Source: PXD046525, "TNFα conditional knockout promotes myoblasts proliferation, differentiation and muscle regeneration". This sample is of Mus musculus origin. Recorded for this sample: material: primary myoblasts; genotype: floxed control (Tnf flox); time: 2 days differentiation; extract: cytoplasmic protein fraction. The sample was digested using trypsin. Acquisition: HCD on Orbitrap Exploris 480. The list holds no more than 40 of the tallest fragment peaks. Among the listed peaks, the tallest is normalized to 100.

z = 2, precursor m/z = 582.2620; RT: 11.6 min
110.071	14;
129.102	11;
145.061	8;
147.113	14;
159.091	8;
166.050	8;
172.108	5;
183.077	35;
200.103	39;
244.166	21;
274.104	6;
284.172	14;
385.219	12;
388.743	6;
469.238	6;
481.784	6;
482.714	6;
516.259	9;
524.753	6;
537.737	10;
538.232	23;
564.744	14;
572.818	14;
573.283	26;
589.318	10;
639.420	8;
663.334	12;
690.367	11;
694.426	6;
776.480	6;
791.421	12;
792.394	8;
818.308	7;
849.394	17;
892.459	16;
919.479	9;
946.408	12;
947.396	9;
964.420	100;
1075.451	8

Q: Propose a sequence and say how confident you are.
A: AQN[+0.9840]GEFMTHK (confident)

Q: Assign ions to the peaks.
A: 110.071 is imm. H; 129.102 is y1-18; 147.113 is y1; 172.108 is a2; 183.077 is b2-17; 200.103 is b2; 284.172 is y2; 385.219 is y3; 482.714 is y8^2+; 516.259 is y4; 537.737 is y9-18^2+; 538.232 is y9-17^2+; 663.334 is y5; 849.394 is y7; 946.408 is y8-18; 947.396 is y8-17; 964.420 is y8; 1075.451 is y9-17